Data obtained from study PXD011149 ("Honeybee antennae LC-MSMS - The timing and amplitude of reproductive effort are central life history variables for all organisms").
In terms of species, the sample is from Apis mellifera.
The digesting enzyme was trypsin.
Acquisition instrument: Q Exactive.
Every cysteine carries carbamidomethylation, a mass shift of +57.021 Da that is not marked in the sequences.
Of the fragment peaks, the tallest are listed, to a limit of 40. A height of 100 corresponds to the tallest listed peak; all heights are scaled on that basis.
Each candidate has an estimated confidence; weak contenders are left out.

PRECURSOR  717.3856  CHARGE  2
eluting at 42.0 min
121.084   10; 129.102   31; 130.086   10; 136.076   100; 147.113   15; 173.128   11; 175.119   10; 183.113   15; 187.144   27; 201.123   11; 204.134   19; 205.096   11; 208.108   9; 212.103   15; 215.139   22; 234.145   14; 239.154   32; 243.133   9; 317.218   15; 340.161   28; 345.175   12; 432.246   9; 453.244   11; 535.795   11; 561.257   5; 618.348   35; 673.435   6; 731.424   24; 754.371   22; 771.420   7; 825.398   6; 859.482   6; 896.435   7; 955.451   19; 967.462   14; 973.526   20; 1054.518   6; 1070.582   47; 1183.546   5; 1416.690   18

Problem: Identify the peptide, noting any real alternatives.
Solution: VTYPNQISVDIGK - very high, 99%

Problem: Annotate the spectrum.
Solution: 136.076 = Imm-Y | 1070.582 = y_10+ | 618.348 = y_6+ | 129.102 = y_1-H2O+ | 340.161 = internal PNQ | 731.424 = y_7+ | 973.526 = y_9+ | 204.134 = y_2+ | 147.113 = y_1+ | 183.113 = b_2-H2O+ | 317.218 = y_3+ | 212.103 = internal PN | 453.244 = internal PNQI | 201.123 = b_2+ | 535.795 = y_10++ | 173.128 = a_2+ | 130.086 = y_1-NH3+ | 432.246 = y_4+ | 859.482 = y_8+

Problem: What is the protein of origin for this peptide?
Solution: Protein D2 isoform X1 (408516, A0A7M7IWK8), residues 56 to 68.

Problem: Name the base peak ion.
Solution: m/z 136.076 represents Imm-Y, namely the immonium ion of tyrosine.

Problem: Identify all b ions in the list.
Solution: b2.

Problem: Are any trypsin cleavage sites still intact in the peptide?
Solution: None were missed.